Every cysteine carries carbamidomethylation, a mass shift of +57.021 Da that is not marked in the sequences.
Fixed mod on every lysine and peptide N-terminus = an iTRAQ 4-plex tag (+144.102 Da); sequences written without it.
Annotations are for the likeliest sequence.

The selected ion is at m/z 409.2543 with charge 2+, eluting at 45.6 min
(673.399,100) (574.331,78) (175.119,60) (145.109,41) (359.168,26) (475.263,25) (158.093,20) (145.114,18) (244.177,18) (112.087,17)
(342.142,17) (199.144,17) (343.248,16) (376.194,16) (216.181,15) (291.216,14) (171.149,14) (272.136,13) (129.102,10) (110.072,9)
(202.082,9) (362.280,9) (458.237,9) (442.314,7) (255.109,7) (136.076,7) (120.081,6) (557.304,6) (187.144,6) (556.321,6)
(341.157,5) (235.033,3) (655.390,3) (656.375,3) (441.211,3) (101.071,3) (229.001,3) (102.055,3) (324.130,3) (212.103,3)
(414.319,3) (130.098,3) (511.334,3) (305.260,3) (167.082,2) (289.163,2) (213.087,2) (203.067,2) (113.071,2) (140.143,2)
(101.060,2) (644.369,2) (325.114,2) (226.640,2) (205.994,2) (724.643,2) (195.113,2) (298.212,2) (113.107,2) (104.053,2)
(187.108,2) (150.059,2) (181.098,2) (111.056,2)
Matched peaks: y1 +R 175.119; y3 +GG 289.163; y4 +S 376.194; y5 +V 475.263; y6 +V 574.331; b1 +V 244.177; b2 +V 343.248; b3 +V 442.314; y1-NH3 158.093; y3-NH3 272.136; y4-NH3 359.168; y5-NH3 458.237; y6-H2O 556.321; y6-NH3 557.304; b4-H2O 511.334; a1 216.181; a3 414.319; internal VV-CO 171.149; internal VS 187.108; internal VV 199.144; internal SGG 202.082; imm. R-NH3 112.087; tag ion 145.109
Peptide call: VVVSGGR - 0.99
Modified residues: only the fixed ones
Chemical formula: C32[13C]3H64N11[15N]O10
Mass error: +0.1 ppm
Matched intensity: 60%
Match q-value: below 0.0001
Observed mass: 816.494 Da
Stretches of unproven order: none

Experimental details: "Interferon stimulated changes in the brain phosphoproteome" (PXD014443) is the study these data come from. The sample was taken from Mus musculus. Recorded for this sample: material: primary astrocytes; extract: singly phosphorylated peptides; fraction: 2. Digestion: trypsin. Instrument used: Q Exactive.